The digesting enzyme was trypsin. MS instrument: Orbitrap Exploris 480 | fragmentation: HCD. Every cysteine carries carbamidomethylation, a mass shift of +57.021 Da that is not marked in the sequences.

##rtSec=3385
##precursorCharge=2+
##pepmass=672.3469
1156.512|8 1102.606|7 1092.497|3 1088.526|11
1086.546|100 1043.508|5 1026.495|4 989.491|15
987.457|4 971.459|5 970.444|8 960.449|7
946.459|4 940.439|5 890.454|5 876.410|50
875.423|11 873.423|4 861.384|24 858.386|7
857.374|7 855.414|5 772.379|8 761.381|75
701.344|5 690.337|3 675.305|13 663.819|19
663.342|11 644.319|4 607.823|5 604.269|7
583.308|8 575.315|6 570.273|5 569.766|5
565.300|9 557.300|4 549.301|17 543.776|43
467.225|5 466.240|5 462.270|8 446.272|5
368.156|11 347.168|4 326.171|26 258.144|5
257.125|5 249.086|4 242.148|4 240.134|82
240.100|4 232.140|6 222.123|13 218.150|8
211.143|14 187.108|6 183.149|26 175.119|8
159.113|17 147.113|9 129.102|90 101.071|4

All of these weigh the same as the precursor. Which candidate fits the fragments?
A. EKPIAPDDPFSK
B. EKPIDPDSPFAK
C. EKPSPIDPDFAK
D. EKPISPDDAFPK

B

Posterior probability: 99%
Ions assigned:
129.102	y1-H2O+
147.113	y1+
183.149	PI-CO internal
211.143	PI internal
218.150	y2+
240.134	b2-H2O+
258.144	b2+
326.171	PID internal
462.270	y4+
543.776	y10++
549.301	y5+
565.300	b5-H2O+
583.308	b5+
607.823	y11++
663.342	parent-H2O++
761.381	y7+
876.410	y8+
989.491	y9+
1086.546	y10+
Further peaks fit a co-eluting peptide: QQQVWAAADDGR, 2+, precursor 672.82. Ions: y1+ 175.119, y2+ 232.140, b2+ 257.125, y3+ 347.168, y6+ 604.269, y7+ 675.305, y8+ 861.384, y9+ 960.449